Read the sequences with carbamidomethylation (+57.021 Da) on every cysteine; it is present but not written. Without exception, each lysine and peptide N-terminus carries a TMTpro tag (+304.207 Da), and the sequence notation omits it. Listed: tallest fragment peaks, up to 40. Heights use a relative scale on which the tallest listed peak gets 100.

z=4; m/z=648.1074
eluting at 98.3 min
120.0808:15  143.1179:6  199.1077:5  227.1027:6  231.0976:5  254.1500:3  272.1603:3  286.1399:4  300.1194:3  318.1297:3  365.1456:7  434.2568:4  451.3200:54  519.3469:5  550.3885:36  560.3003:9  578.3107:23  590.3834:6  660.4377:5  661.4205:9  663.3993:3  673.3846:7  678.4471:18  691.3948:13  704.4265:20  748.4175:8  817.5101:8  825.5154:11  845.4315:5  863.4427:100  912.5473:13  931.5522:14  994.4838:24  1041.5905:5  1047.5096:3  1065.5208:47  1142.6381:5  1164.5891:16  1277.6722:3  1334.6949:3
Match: EGSIGDMAVLGITESFQVK
Confidence: 99%
Mods: only the fixed ones
Formula: C102[13C]14H191N23[15N]4O36S
Precursor mass error: -0.5 ppm
Intensity explained: 86%
Backbone bonds with an ion: 17 of 18
Source protein: T-complex protein 1 subunit beta (Cct2, Q5XIM9)
Residues: 482-500
Species: Rattus norvegicus
Precursor neutral mass: 2588.400 Da
Stretches of unproven order: G2-S3
Annotated peaks:
451.32: y1
550.39: y2
678.45: y3
825.52: y4
912.55: y5
1041.59: y6
1142.64: y7
434.26: b1
578.31: b3
691.39: b4
748.42: b5
863.44: b6
994.48: b7
1065.52: b8
1164.59: b9
1277.67: b10
1334.69: b11
660.44: y3-H2O
661.42: y3-NH3
560.30: b3-H2O
673.38: b4-H2O
845.43: b6-H2O
1047.51: b8-H2O
663.40: a4
231.10: TE internal
254.15: GIT-H2O internal
272.16: GIT internal
286.14: IGD internal
300.12: TES-H2O internal
318.13: TES internal
120.08: imm F

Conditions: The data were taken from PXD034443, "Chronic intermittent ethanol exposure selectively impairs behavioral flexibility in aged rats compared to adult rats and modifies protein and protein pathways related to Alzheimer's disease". The sample was prepared from Rattus norvegicus. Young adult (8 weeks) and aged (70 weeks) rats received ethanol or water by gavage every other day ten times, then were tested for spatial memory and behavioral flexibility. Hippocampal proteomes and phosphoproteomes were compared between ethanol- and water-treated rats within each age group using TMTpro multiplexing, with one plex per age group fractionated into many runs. The peptides result from digestion with trypsin. Spectra from Q Exactive HF.